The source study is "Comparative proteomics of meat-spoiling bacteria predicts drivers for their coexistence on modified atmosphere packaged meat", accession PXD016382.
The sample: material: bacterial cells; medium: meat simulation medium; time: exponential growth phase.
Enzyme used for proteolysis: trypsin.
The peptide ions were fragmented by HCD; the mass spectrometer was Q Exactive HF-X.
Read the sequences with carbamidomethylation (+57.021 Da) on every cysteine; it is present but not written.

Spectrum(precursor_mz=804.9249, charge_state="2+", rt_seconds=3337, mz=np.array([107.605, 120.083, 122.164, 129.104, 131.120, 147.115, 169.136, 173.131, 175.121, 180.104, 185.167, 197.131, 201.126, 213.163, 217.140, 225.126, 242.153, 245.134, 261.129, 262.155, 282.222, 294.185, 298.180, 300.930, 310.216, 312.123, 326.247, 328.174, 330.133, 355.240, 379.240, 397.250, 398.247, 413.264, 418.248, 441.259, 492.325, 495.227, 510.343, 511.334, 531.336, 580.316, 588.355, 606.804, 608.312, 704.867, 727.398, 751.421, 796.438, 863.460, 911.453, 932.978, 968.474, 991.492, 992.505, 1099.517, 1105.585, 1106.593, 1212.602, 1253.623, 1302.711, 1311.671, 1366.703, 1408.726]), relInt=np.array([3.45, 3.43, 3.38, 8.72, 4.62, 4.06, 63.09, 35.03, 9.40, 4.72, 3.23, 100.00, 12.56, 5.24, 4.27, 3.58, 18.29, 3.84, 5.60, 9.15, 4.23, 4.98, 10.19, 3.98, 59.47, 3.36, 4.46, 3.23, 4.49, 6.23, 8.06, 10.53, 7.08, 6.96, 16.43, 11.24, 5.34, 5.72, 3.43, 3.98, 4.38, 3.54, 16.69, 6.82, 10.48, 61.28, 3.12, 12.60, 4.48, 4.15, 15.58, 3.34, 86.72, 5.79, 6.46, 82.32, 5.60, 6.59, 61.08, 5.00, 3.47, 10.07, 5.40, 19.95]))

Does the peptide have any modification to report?
Nope.

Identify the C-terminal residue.
Residue: arginine (R).

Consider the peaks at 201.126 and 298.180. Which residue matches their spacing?
They sit 97.054 apart, and that matches proline (P) (residue mass 97.053).

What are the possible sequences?
  SIPVIMGCYGIGVSR | very high, 99%

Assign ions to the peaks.
  169.136 internal PV-CO
  173.131 a(2)
  175.121 y(1)
  185.167 internal VI-CO
  197.131 internal PV
  201.126 b(2)
  213.163 internal VI
  217.140 internal IM-CO
  245.134 internal IM
  262.155 y(2)
  298.180 b(3)
  310.216 internal IPV
  379.240 b(4)-H2O
  397.250 b(4)
  418.248 y(4)
  441.259 internal PVIM
  492.325 b(5)-H2O
  531.336 y(5)
  588.355 y(6)
  606.804 y(11)++
  704.867 y(13)++
  751.421 y(7)
  911.453 y(8)
  968.474 y(9)
  1099.517 y(10)
  1212.602 y(11)
  1311.671 y(12)
  1408.726 y(13)

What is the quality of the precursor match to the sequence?
m/z (calc) = 804.9155; error = +11.7 ppm.

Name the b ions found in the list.
b2, b3 and b4.